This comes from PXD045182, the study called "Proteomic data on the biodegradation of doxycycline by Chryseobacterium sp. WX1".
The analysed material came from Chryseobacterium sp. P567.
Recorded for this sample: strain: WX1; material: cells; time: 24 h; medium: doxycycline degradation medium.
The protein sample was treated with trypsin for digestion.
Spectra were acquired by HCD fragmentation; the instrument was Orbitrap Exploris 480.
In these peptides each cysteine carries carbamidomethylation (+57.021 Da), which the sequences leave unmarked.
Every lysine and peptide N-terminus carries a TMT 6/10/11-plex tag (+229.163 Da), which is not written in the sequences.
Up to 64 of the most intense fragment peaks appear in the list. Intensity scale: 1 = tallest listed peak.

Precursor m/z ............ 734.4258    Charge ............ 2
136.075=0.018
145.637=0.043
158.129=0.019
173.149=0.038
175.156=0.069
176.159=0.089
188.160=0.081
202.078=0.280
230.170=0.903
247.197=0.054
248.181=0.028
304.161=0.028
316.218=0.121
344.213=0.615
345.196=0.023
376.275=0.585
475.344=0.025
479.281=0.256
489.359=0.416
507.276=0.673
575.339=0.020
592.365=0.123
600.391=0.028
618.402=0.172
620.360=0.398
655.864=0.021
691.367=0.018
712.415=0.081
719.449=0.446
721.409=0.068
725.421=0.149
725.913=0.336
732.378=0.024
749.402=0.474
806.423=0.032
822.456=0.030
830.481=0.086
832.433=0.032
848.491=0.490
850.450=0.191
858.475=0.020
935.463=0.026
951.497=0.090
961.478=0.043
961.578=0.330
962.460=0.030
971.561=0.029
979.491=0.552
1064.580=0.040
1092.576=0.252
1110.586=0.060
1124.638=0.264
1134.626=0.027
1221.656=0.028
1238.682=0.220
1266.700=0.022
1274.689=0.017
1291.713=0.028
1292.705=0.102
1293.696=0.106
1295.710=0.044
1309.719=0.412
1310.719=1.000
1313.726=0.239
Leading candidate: NYIETEIK [0.99]
Modifications: only the fixed ones | Chemical formula: C61[13C]8H112N12[15N]2O20 | Calculated monoisotopic mass: 1466.8386 Da | Error: -1.1 ppm | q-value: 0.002 | Precursor neutral mass: 1466.837 Da
Fragment ions: 136.075: immonium Y, 230.170: tag ion, 316.218: a1, 344.213: b1, 376.275: y1, 479.281: a2, 489.359: y2, 507.276: b2, 592.365: a3, 600.391: y3-H2O, 618.402: y3, 620.360: b3, 719.449: y4, 721.409: a4, 725.421: p-H2O^2, 725.913: p-NH3^2, 732.378: b4-NH3, 749.402: b4, 822.456: a5, 830.481: y5-H2O, 832.433: b5-H2O, 848.491: y5, 850.450: b5, 951.497: a6, 961.478: b6-H2O, 961.578: y6, 962.460: b6-NH3, 979.491: b6, 1064.580: a7, 1092.576: b7, 1124.638: y7